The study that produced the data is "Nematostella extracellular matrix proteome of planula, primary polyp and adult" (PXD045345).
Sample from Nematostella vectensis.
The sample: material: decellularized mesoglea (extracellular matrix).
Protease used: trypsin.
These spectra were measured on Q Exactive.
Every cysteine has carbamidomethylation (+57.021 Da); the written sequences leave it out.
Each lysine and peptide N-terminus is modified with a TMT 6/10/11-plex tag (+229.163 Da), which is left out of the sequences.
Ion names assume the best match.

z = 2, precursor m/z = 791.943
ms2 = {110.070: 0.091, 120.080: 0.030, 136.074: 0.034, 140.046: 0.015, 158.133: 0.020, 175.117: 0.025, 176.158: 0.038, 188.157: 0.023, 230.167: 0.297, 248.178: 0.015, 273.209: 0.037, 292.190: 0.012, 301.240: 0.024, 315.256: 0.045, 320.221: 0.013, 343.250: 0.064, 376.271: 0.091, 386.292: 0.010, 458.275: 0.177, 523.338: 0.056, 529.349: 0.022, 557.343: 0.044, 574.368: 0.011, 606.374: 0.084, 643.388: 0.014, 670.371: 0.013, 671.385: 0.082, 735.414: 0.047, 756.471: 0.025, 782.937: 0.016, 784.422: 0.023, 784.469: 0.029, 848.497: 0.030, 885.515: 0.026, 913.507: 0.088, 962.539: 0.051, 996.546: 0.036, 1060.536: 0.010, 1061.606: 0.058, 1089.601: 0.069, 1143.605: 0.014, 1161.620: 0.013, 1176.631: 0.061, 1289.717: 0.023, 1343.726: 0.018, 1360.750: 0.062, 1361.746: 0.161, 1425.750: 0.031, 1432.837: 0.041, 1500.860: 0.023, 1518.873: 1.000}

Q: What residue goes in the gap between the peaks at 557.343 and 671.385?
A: The gap amounts to 114.042; the matching residue is asparagine (N) at residue mass 114.043.

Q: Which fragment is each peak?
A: 376.271 y1+; 523.338 y2+; 670.371 y3+; 343.250 b1+; 458.275 b2+; 557.343 b3+; 671.385 b4+; 784.469 b5+; 913.507 b6+; 1060.536 b7+; 606.374 y3-CH4SO+; 735.414 y4-CH4SO+; 848.497 y5-CH4SO+; 962.539 y6-CH4SO+; 1061.606 y7-CH4SO+; 1176.631 y8-CH4SO+; 996.546 b7-CH4SO+; 1143.605 b8-CH4SO+; 315.256 a1+; 529.349 a3+; 643.388 a4+; 756.471 a5+; 885.515 a6+; 782.937 prec-H2O++; 120.080 imm(F); 230.167 cleaved tag

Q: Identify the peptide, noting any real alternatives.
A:
  LDVNLEM(ox)FK, probability 0.99

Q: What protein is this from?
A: Cytosol aminopeptidase (NEMVEDRAFT_v1g247890, A7SX56), residues 181 to 189.

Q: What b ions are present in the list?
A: b1, b2, b3, b4, b5, b6 and b7.

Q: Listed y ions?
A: y1, y2 and y3.

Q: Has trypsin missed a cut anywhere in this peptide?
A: It has none.